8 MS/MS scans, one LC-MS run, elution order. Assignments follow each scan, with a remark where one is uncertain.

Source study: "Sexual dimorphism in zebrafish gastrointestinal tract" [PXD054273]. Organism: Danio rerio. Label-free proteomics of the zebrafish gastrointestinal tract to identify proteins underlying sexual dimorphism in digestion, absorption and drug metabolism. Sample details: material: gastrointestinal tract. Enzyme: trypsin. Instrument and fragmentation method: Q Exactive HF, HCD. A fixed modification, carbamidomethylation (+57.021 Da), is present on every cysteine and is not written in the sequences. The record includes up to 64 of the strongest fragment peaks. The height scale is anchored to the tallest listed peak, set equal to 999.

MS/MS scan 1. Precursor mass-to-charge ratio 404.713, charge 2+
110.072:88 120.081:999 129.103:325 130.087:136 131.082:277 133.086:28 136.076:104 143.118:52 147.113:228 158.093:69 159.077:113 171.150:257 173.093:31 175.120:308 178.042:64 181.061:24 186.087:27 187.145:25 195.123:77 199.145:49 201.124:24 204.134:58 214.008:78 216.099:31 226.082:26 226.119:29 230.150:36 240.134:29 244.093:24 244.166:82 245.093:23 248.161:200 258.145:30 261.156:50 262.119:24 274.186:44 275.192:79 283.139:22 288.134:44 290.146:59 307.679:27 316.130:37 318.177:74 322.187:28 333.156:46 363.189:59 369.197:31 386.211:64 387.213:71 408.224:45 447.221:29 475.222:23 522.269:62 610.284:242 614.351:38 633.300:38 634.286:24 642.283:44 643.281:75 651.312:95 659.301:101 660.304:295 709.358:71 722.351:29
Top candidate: VVYENGK
Posterior probability: 95%
Formula: C36H57N9O12; Monoisotopic mass: 807.4127 Da; Share of listed intensity explained: 27%; From protein: Dihydropyrimidinase (dpys, B1H1J6); Measured neutral mass: 807.411 Da
Fragment annotation: 129.10 (y1-H2O), 171.15 (a2), 610.28 (y5), 147.11 (y1), 130.09 (y1-NH3), 136.08 (imm Y), 318.18 (y3), 709.36 (y6), 204.13 (y2), 199.15 (b2), 447.22 (y4)

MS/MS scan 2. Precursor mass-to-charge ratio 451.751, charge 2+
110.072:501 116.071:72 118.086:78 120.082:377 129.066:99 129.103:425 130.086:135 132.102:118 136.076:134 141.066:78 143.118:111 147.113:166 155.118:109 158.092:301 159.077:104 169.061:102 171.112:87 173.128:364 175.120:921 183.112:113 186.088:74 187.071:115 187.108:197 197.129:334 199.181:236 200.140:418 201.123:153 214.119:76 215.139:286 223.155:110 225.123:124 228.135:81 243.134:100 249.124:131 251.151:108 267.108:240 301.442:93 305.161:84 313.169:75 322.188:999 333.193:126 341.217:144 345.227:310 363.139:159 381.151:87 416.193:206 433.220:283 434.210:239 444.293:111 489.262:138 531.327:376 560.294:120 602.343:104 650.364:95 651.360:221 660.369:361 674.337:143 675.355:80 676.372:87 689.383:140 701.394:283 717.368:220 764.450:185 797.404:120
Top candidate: ELESVGIR
Posterior probability: 85%
Formula: C38H67N11O14; Monoisotopic mass: 901.4869 Da; Share of listed intensity explained: 23%; From protein: Developmentally-regulated GTP-binding protein 2 (drg2, Q6TH20); Measured neutral mass: 901.487 Da
Fragment annotation: 175.12 (y1), 531.33 (y5), 660.37 (y6), 345.23 (y3), 158.09 (y1-NH3), 215.14 (a2), 225.12 (b2-H2O), 444.29 (y4), 243.13 (b2)

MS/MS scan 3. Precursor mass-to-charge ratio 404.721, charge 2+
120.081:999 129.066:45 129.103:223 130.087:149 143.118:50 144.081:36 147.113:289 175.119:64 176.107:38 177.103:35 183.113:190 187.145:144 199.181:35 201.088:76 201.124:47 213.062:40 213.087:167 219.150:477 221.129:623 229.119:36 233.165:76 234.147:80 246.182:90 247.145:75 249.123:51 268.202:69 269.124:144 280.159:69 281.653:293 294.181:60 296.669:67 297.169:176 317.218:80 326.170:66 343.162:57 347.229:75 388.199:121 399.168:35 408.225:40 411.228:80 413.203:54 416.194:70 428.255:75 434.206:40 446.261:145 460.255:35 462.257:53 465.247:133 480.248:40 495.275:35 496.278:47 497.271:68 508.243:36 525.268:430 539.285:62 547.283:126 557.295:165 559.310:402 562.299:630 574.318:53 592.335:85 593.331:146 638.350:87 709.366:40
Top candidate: VFPGNFK
Posterior probability: 95%
Formula: C40H57N9O9; Monoisotopic mass: 807.4279 Da; Share of listed intensity explained: 42%; From protein: Mucin 13b, cell surface-associated (muc13b, E7F116); Measured neutral mass: 807.427 Da
Fragment annotation: 120.08 (imm F), 562.30 (y5), 219.15 (a2), 281.65 (y5(2+)), 147.11 (y1), 129.10 (y1-H2O), 130.09 (y1-NH3), 269.12 (int PGN), 465.25 (y4), 247.15 (b2), 416.19 (int FPGN), 294.18 (y2), 709.37 (y6), 408.23 (y3)

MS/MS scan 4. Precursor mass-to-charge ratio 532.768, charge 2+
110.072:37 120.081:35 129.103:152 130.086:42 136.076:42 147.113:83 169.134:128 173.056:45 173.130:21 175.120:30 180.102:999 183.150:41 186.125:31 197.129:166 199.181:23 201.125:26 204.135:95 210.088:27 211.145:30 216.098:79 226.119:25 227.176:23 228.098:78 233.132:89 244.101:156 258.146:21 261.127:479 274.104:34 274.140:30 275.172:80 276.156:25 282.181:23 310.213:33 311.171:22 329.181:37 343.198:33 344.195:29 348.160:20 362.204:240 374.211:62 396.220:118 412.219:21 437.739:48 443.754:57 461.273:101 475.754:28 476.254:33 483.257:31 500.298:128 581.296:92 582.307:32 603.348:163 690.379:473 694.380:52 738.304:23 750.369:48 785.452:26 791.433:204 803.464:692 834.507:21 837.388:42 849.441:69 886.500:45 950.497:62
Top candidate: SQVTELMEK
Posterior probability: 45%
Measured neutral mass: 1063.521 Da
Fragment annotation: 129.10 (y1-H2O), 147.11 (y1), 216.10 (b2), 849.44 (y7), 750.37 (y6), 130.09 (y1-NH3), 276.16 (y2), 258.15 (y2-H2O)
Probably mixed in: LM(ox)LSAAVSAGK (2+, m/z 532.29): 204.14 (y2), 261.13 (b2), 275.17 (y3), 362.20 (y4), 374.21 (b3), 461.27 (y5), 603.35 (y7), 690.38 (y8), 803.46 (y9), 950.50 (y10)

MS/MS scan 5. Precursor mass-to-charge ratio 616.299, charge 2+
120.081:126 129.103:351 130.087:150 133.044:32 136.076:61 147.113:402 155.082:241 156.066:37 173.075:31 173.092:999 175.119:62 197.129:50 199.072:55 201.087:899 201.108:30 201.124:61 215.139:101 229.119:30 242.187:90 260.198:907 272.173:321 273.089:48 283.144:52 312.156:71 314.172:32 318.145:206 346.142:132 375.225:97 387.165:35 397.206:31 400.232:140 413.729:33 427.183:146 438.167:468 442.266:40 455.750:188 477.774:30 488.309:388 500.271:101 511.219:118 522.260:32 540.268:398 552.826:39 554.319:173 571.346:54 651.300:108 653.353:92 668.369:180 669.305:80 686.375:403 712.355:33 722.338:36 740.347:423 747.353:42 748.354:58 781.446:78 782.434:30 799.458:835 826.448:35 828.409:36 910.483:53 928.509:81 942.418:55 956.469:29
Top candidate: QFQCPIADPR
Posterior probability: 55%
Measured neutral mass: 1230.583 Da
Fragment annotation: 272.17 (y2), 668.37 (y6), 120.08 (imm F), 175.12 (y1), 942.42 (b8-H2O), 828.41 (y7), 387.17 (b3-NH3), 133.04 (imm C(cam)), 956.47 (y8)

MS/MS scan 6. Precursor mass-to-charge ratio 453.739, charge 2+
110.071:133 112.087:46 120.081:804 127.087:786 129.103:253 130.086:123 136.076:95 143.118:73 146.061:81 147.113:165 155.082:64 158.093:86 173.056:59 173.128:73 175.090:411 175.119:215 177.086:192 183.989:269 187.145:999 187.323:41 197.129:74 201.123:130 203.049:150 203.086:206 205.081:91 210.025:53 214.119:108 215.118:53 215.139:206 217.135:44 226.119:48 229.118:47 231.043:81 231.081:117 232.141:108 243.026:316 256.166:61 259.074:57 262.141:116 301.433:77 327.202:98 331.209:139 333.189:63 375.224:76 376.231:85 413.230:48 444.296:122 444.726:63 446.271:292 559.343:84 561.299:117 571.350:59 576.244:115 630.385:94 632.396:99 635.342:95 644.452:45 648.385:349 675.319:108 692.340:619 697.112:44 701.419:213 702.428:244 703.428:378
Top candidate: TLMDIGTR
Posterior probability: 90%
Formula: C37H67N11O13S; Monoisotopic mass: 905.4641 Da; Share of listed intensity explained: 26%; From protein: Long-chain specific acyl-CoA dehydrogenase, mitochondrial (acadl, Q7ZYX3); Measured neutral mass: 905.463 Da
Fragment annotation: 187.15 (a2), 692.34 (y6), 446.27 (y4), 175.12 (y1), 215.14 (b2), 561.30 (y5), 675.32 (y6-NH3), 158.09 (y1-NH3), 197.13 (b2-H2O), 333.19 (y3), 112.09 (imm R-NH3)

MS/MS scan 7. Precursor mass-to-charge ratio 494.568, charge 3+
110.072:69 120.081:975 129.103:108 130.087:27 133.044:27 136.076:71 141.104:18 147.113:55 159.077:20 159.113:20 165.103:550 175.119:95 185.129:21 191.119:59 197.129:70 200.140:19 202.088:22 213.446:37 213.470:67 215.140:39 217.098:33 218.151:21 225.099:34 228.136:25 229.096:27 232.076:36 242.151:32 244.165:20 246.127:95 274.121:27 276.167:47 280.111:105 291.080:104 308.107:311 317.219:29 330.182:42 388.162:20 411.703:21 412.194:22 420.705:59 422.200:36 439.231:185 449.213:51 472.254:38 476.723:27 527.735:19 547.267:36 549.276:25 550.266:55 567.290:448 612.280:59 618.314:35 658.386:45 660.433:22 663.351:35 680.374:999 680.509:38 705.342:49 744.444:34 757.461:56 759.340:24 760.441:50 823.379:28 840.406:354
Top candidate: EISHYFSADDVAK
Posterior probability: 80%
Measured neutral mass: 1480.682 Da
Fragment annotation: 120.08 (imm F), 129.10 (y1-H2O), 136.08 (imm Y), 110.07 (imm H), 612.28 (b5-H2O), 147.11 (y1), 449.21 (b4-H2O), 705.34 (y7), 215.14 (a2), 547.27 (y5), 618.31 (y6), 317.22 (y3), 130.09 (y1-NH3), 759.34 (b6-H2O), 218.15 (y2), 159.11 (y3(2+)), 388.16 (int SHY), 200.14 (y2-H2O)
Probably mixed in: FCLQYTR (2+, m/z 494.24): 175.12 (y1), 276.17 (y2), 308.11 (b2), 439.23 (y3), 567.29 (y4), 680.37 (y5), 840.41 (y6)

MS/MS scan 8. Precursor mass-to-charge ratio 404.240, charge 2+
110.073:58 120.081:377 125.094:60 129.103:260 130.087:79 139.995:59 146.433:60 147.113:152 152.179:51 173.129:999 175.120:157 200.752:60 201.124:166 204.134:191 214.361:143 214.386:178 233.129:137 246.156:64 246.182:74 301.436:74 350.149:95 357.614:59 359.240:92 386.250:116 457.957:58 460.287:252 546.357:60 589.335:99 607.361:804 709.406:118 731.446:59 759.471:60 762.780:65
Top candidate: SLFTLAR
Posterior probability: 85%
Formula: C37H62N10O10; Monoisotopic mass: 806.4650 Da; Share of listed intensity explained: 55%; From protein: Vacuolar protein sorting-associated protein 4B isoform X1 (vps4b, A0AC58GK36); Measured neutral mass: 806.465 Da
Fragment annotation: 173.13 (a2), 607.36 (y5), 120.08 (imm F), 460.29 (y4), 201.12 (b2), 175.12 (y1), 359.24 (y3), 246.16 (y2)